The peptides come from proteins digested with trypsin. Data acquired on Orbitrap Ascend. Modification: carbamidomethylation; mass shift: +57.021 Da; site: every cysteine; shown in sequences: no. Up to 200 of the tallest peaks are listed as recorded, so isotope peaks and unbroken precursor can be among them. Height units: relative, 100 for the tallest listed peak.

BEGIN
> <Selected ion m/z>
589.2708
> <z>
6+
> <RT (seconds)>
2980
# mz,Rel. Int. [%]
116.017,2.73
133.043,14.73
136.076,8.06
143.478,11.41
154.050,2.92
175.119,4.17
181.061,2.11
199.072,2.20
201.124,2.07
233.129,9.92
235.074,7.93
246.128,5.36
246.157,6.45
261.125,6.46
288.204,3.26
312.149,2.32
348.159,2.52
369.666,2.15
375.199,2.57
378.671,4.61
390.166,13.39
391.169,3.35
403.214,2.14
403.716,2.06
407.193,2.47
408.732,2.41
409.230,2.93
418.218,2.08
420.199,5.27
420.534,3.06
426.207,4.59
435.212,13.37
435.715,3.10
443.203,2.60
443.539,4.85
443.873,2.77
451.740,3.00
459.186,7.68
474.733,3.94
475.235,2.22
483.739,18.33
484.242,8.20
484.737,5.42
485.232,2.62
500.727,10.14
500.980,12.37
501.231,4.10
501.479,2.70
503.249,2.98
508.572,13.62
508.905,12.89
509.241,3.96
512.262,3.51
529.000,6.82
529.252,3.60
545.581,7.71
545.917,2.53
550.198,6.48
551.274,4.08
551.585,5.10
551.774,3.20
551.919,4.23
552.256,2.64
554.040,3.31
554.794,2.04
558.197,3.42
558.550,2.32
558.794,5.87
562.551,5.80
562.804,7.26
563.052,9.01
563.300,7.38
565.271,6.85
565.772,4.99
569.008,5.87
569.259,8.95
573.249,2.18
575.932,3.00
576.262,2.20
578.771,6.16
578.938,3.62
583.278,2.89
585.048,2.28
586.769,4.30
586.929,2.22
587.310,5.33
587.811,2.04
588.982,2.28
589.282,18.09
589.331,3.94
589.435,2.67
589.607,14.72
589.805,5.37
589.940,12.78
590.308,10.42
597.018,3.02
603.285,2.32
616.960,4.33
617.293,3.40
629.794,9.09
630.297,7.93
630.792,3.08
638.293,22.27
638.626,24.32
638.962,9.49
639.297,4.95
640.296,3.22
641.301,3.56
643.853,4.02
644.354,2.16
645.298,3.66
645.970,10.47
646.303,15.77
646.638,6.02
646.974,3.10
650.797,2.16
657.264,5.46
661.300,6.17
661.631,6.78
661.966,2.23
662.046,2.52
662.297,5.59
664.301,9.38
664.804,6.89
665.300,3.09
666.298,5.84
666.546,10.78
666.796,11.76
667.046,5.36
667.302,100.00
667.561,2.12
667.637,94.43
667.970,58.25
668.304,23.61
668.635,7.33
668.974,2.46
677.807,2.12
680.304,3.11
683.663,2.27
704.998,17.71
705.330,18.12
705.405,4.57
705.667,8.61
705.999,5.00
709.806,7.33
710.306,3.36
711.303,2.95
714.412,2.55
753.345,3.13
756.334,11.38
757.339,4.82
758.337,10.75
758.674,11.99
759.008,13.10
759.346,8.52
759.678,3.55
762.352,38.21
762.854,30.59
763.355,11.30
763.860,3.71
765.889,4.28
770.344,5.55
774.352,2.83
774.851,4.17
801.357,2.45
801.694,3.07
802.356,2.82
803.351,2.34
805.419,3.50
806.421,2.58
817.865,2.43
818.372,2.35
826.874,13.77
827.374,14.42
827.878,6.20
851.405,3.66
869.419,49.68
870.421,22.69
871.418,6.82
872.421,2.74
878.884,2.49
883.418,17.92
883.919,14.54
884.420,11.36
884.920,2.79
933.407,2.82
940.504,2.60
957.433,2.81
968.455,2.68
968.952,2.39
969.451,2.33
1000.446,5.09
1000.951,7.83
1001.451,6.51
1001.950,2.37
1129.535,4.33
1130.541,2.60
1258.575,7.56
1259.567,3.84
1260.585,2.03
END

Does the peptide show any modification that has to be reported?
Yes. Modification list: oxidation on M1 and oxidation on M15.

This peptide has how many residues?
29 residues long.

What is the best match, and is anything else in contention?
#1 M[Oxidation]TDGHVVLPYECISM[Oxidation]IEPHREAYEEHEAR | 99%

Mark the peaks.
mz,ion
175.119,y1 +R
246.157,y2 +A
375.199,y3 +E
512.262,y4 +H
641.301,y5 +E
770.344,y6 +E
933.407,y7 +Y
645.298,y10^2 +REA
762.352,y12^2 +PH
508.572,y12^3
826.874,y13^2 +E
551.585,y13^3
883.418,y14^2 +I
638.293,y15^3 +M[Oxidation]
1000.446,y16^2 +S
667.302,y16^3
704.998,y17^3 +I
758.337,y18^3 +C
801.357,y19^3 +E
558.197,b5
657.264,b6 +V
756.334,b7 +V
378.671,b7^2
869.419,b8 +L
435.212,b8^2
483.739,b9^2 +P
1129.535,b10 +Y
565.271,b10^2
1258.575,b11 +E
629.794,b11^2
709.806,b12^2 +C
312.149,y5-18^2
753.345,y12-18^2
817.865,y13-18^2
968.455,y16-64^2
369.666,b7-18^2
805.419,b8-64
851.405,b8-18
426.207,b8-18^2
474.733,b9-18^2
201.124,int(IS)
233.129,int(PY-28)
235.074,int(SM[Oxidation])
261.125,int(PY)
348.159,int(ISM[Oxidation])
390.166,int(PYE)
503.249,int(LPYE)
550.198,int(PYEC)
133.043,imm. C(cam)
136.076,imm. Y
391.169,int(PYE) M+1
435.715,b8^2 M+1
475.235,b9-18^2 M+1
484.242,b9^2 M+1
508.905,y12^3 M+1
509.241,y12^3 M+2
551.919,y13^3 M+1
552.256,y13^3 M+2
565.772,b10^2 M+1
630.297,b11^2 M+1
638.626,y15^3 M+1
638.962,y15^3 M+2
639.297,y15^3 M+3
667.637,y16^3 M+1
667.970,y16^3 M+2
668.304,y16^3 M+3
705.330,y17^3 M+1
705.667,y17^3 M+2
705.999,y17^3 M+3
710.306,b12^2 M+1
757.339,b7 M+1
758.674,y18^3 M+1
759.008,y18^3 M+2
759.346,y18^3 M+3
762.854,y12^2 M+1
763.355,y12^2 M+2
763.860,y12^2 M+3
801.694,y19^3 M+1
806.421,b8-64 M+1
818.372,y13-18^2 M+1
827.374,y13^2 M+1
827.878,y13^2 M+2
870.421,b8 M+1
871.418,b8 M+2
872.421,b8 M+3
883.919,y14^2 M+1
884.420,y14^2 M+2
884.920,y14^2 M+3
968.952,y16-64^2 M+1
969.451,y16-64^2 M+2
1000.951,y16^2 M+1
1001.451,y16^2 M+2
1001.950,y16^2 M+3
1130.541,b10 M+1

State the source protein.
Chromosome condensation protein dpy-27 (dpy-27, P48996), residues 1083 to 1111.

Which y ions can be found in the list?
y1, y2, y3, y4, y5, y6, y7, y10, y12, y13, y14, y15, y16, y17, y18 and y19.

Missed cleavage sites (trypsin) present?
n = 1; after R20.

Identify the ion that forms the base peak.
m/z: 667.302 | Ion: y16^3 | Description: the last 16 residues (SMIEPHREAYEEHEAR), charge 3+